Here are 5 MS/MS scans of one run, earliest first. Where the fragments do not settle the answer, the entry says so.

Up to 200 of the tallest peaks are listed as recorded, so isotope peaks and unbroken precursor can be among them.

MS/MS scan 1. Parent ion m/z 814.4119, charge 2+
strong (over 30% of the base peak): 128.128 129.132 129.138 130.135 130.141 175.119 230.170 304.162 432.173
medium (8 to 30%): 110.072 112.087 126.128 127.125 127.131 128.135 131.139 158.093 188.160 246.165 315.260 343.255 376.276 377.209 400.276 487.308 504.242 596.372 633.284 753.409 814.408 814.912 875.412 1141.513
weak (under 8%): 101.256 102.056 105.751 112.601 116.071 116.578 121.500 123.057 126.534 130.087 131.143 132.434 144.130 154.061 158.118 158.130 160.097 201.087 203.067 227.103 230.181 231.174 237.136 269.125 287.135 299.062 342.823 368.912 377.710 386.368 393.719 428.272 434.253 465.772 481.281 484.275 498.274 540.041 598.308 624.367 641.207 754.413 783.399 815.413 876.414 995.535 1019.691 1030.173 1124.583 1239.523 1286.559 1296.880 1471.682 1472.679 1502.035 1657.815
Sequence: unidentified

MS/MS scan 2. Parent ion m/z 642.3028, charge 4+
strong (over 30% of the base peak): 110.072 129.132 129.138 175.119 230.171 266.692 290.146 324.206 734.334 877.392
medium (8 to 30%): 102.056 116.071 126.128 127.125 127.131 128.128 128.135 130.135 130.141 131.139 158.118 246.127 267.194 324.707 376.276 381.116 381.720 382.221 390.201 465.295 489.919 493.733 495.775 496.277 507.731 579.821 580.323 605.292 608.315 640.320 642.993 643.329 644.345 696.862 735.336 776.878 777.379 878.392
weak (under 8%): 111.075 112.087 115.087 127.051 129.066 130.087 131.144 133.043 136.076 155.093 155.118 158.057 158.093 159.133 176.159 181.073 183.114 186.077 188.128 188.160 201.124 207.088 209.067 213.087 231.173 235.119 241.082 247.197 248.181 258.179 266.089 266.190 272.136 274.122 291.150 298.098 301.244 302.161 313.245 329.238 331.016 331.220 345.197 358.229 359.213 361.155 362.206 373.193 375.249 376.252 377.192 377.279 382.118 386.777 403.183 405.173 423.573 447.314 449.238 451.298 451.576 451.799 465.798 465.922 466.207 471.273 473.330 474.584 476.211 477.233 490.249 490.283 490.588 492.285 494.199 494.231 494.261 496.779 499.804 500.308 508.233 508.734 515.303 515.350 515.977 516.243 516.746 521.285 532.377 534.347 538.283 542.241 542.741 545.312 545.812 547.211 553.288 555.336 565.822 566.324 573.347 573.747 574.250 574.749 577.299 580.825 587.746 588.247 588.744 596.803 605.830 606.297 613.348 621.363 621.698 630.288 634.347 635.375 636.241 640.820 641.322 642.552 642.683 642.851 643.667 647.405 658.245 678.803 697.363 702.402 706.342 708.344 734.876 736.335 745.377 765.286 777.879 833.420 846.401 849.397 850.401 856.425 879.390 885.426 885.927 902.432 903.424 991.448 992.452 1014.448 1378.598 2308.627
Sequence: (+229.16)-C(+57.02)SQEE(+14.02)HC(+57.02)LSSDLDDDRK(+229.16) 0.90
Modified residues: a TMT 6/10/11-plex tag on the N-terminus, carbamidomethylation on C1, methylation on E5, carbamidomethylation on C7 and a TMT 6/10/11-plex tag on K17; Chemical formula: C97[13C]8H170N28[15N]2O40S2; Theoretical neutral mass: 2565.1841 Da; Precursor mass error: -0.8 ppm
Peak labels: y1 at 376.28 | y2 at 532.38 | y2(2+) at 266.69 | y3 at 647.41 | y3(2+) at 324.21 | y4(2+) at 381.72 | y6(2+) at 495.78 | y7(2+) at 553.29 | y8(2+) at 596.80 | y9(2+) at 640.32 | y10(2+) at 696.86 | y11(2+) at 776.88 | b1 at 390.20 | b2 at 477.23 | b3 at 605.29 | b4 at 734.33 | b5 at 877.39 | b6 at 1014.45 | b6(2+) at 507.73 | b7(2+) at 587.75 | y2-NH3 at 515.35 | y2-NH3(2+) at 258.18 | b9-H2O(2+) at 678.80 | a1 at 362.21 | a2 at 449.24 | a3 at 577.30 | a4 at 706.34 | a5 at 849.40 | internal LS-H2O at 183.11 | internal LS at 201.12 | internal C(+57.02)L-CO at 246.13 | internal DR at 272.14 | internal C(+57.02)L at 274.12 | internal HC(+57.02) at 298.10 | internal C(+57.02)LS at 361.16 | internal LSSD at 403.18 | imm(E) at 102.06 | imm(H) at 110.07 | imm(R-NH3) at 112.09 | imm(C(cam)) at 133.04 | intact tag at 230.17 | tag reporter at 126.13 | tag reporter at 127.13 | tag reporter at 127.13 | tag reporter at 128.13 | tag reporter at 128.14 | tag reporter at 129.13 | tag reporter at 129.14 | tag reporter at 130.14 | tag reporter at 130.14 | tag reporter at 131.14 | tag reporter at 131.14 | imm(H) isotope at 111.08 | intact tag isotope at 231.17 | y2(2+) isotope at 267.19 | y3(2+) isotope at 324.71 | y1 isotope at 377.28 | y4(2+) isotope at 382.22 | y6(2+) isotope at 496.28 | y6(2+) 2nd isotope at 496.78 | b6(2+) isotope at 508.23 | b6(2+) 2nd isotope at 508.73 | b7(2+) isotope at 588.25 | b7(2+) 2nd isotope at 588.74 | b3 isotope at 606.30 | y9(2+) isotope at 640.82 | y9(2+) 2nd isotope at 641.32 | y10(2+) isotope at 697.36 | b4 isotope at 735.34 | b4 2nd isotope at 736.34 | y11(2+) isotope at 777.38 | y11(2+) 2nd isotope at 777.88 | a5 isotope at 850.40 | b5 isotope at 878.39 | b5 2nd isotope at 879.39

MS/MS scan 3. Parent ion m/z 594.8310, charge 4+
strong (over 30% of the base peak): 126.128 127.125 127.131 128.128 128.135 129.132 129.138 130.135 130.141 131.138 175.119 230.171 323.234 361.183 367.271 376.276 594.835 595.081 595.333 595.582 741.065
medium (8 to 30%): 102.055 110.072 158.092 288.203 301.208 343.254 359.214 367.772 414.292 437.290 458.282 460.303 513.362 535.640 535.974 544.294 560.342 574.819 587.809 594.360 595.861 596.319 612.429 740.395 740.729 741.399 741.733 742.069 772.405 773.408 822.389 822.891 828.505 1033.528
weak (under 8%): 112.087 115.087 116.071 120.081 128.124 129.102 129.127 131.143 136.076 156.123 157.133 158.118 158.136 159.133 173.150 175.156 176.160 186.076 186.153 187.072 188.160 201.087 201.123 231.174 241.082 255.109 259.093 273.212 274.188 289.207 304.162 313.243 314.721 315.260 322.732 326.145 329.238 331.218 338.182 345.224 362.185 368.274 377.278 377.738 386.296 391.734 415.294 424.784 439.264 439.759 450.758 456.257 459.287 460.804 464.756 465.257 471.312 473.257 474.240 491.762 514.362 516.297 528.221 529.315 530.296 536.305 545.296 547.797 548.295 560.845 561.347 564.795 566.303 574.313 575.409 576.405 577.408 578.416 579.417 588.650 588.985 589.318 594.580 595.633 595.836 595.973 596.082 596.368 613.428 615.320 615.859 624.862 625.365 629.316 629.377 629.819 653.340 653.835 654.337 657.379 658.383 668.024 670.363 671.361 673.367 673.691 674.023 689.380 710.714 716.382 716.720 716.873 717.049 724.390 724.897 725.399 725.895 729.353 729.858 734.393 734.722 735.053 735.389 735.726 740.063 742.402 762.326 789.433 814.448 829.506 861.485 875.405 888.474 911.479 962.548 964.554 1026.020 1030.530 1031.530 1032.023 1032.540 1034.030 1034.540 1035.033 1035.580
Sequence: no reliable match

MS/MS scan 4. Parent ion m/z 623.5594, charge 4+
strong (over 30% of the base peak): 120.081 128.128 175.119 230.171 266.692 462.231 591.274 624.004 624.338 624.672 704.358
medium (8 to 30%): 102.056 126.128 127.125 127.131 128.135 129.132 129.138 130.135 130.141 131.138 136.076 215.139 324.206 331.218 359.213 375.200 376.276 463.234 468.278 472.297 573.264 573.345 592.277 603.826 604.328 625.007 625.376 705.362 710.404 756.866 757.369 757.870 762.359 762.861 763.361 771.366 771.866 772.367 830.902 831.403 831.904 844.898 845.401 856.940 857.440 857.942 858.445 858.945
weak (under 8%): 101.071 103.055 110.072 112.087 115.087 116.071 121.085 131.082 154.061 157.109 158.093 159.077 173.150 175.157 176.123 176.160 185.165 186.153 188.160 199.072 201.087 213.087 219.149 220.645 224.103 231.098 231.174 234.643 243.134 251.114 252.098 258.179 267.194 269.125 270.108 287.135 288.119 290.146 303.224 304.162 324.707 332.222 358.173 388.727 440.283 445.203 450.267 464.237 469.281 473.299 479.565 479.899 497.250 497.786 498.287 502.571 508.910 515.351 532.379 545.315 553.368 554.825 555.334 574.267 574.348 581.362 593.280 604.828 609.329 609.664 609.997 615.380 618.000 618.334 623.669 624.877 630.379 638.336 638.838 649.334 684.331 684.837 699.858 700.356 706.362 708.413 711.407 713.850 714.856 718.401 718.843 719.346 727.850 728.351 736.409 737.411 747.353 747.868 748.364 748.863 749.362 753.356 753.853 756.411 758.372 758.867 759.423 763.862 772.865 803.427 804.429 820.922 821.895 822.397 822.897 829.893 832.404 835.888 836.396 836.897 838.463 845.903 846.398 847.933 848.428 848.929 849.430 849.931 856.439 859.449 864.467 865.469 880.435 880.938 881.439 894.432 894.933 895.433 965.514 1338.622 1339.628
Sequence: no confident match

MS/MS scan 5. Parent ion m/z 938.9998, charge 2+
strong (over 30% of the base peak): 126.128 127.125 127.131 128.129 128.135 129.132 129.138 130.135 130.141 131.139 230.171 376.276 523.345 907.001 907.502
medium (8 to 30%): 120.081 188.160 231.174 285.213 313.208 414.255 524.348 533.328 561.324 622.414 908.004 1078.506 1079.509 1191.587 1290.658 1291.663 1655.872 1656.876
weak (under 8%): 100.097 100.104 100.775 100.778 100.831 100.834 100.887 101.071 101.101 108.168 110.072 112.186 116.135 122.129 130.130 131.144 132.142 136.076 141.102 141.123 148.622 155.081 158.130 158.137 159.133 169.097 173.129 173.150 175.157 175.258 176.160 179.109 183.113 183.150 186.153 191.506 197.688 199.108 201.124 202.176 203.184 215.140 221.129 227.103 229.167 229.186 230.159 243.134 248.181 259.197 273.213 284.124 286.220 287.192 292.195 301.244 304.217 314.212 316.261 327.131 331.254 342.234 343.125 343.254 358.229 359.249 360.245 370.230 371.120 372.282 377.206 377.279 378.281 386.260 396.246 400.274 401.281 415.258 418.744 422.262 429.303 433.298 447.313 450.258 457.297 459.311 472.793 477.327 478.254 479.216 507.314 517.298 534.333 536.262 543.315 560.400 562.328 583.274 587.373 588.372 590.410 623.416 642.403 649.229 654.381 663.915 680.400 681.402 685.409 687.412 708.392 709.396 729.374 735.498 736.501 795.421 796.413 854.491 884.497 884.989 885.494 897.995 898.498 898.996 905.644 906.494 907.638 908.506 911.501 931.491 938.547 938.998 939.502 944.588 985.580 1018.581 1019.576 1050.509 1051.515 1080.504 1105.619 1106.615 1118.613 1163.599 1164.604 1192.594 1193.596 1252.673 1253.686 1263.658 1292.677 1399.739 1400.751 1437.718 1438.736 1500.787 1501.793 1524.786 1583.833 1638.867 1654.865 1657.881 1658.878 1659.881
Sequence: (+229.16)-M(+15.99)TFFSD(-18.01)GELVFK(+229.16) 0.70; (+229.16)-M(+15.99)TFFSDGE(-18.01)LVFK(+229.16) 0.10; (+229.16)-M(+15.99)TFFS(-18.01)DGELVFK(+229.16) 0.05
Peak labels for the first candidate: y1 at 376.28 | y2 at 523.35 | y3 at 622.41 | y4 at 735.50 | y7 at 1018.58 | y8 at 1105.62 | y9 at 1252.67 | y10 at 1399.74 | y11 at 1500.79 | b1 at 377.21 | b2 at 478.25 | y1-NH3 at 359.25 | b2-CH4SO at 414.26 | b3-CH4SO at 561.32 | b4-CH4SO at 708.39 | b5-CH4SO at 795.42 | b8-CH4SO at 1078.51 | b9-CH4SO at 1191.59 | b10-CH4SO at 1290.66 | b11-CH4SO at 1437.72 | a2 at 450.26 | precursor-CH4SO(2+) at 907.00 | precursor(2+) at 939.00 | internal SD(-18.01)GE at 371.12 | imm(F) at 120.08 | intact tag at 230.17 | tag reporter at 126.13 | tag reporter at 127.13 | tag reporter at 127.13 | tag reporter at 128.13 | tag reporter at 128.14 | tag reporter at 129.13 | tag reporter at 129.14 | tag reporter at 130.13 | tag reporter at 130.14 | tag reporter at 130.14 | tag reporter at 131.14 | tag reporter at 131.14 | tag reporter isotope at 132.14 | intact tag isotope at 231.17 | y1 isotope at 377.28 | y1 2nd isotope at 378.28 | b2-CH4SO isotope at 415.26 | y2 isotope at 524.35 | b3-CH4SO isotope at 562.33 | y3 isotope at 623.42 | b4-CH4SO isotope at 709.40 | y4 isotope at 736.50 | precursor-CH4SO(2+) isotope at 907.50 | precursor-CH4SO(2+) 2nd isotope at 908.00 | precursor-CH4SO(2+) 3rd isotope at 908.51 | precursor(2+) isotope at 939.50 | y7 isotope at 1019.58 | b8-CH4SO isotope at 1079.51 | b8-CH4SO 2nd isotope at 1080.50 | y8 isotope at 1106.62 | b9-CH4SO isotope at 1192.59 | b9-CH4SO 2nd isotope at 1193.60 | y9 isotope at 1253.69 | b10-CH4SO isotope at 1291.66 | b10-CH4SO 2nd isotope at 1292.68 | y10 isotope at 1400.75 | y11 isotope at 1501.79

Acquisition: Organism: Mus musculus. Sample details: strain: C57BL/6 background; material: tibialis anterior muscle; health: mixed: healthy and Duchenne muscular dystrophy models; multiplexed genotypes: wild type, mdx, mdx52 (3 mice each); fraction: IEF fraction 41. Digestion: trypsin. Which instrument and fragmentation? Q Exactive and HCD.